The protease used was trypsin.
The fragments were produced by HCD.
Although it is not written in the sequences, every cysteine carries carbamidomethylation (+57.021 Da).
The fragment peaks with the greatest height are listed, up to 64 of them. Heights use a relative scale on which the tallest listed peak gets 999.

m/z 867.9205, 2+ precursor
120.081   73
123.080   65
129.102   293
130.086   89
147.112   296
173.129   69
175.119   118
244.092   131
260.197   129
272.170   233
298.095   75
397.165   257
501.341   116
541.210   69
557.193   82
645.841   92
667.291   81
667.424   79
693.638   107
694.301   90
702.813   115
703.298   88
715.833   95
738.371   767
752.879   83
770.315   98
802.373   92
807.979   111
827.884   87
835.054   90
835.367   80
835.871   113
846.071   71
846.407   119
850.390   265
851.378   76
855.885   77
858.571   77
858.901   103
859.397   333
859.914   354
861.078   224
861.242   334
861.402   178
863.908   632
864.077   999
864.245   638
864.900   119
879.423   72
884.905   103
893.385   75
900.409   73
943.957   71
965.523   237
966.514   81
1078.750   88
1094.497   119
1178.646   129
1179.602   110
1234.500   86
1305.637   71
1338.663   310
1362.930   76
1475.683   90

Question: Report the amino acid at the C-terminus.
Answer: Lysine (K).

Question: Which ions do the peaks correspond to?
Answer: [(738.371, "y13++"), (859.397, "prec-NH3++"), (1338.663, "y12"), (147.112, "y1"), (129.102, "y1-H2O"), (397.165, "b3"), (965.523, "y9"), (260.197, "y2"), (1178.646, "y11"), (501.341, "y5"), (702.813, "b12++"), (858.901, "prec-H2O++"), (770.315, "b6"), (694.301, "b12-NH3++"), (130.086, "y1-NH3"), (1234.500, "b10"), (557.193, "b4"), (667.291, "b11++"), (851.378, "b7-H2O")]

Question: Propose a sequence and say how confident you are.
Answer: CVHCNVVYSDVAALK (prob. 0.99)

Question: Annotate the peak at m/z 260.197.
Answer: The ion y2 accounts for m/z 260.197: the last 2 residues (LK), charge 1+.